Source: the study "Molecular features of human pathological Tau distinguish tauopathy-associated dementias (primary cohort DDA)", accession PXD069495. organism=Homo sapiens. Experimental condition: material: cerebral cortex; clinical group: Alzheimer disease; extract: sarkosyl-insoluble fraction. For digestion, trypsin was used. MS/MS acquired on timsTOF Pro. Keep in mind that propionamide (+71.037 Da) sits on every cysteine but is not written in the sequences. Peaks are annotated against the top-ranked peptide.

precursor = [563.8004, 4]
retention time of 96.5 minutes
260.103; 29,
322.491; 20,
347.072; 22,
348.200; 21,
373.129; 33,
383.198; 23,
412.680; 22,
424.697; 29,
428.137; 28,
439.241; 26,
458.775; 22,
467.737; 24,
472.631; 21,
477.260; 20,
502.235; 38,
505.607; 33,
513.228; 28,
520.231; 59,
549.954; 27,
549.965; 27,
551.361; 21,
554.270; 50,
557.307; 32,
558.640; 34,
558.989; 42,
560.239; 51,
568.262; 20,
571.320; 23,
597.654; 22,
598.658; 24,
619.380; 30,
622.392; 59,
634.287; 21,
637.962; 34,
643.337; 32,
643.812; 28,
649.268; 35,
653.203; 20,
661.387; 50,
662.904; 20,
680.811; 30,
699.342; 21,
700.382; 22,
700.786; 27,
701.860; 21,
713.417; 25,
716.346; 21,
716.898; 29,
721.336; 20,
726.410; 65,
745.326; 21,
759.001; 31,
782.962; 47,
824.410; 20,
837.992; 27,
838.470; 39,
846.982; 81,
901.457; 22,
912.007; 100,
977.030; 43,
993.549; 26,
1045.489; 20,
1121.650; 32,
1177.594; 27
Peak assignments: 551.36 y4 | 622.39 y5 +A | 993.55 y8 +EEL | 1121.65 y9 +K | 661.39 y11++ +SL | 846.98 y14++ +Q[+0.9840]IE | 977.03 y16++ +EM | 560.24 b5 | 716.90 y12-H2O++ | 838.47 y14-NH3++
Call: ADLEMQ[+0.9840]IESLKEELAYLKK (weak, 40%); or ADLEMQIESLKEELAYLKK at M+1 (very weak, 30%)
Neutral mass: 2251.172 Da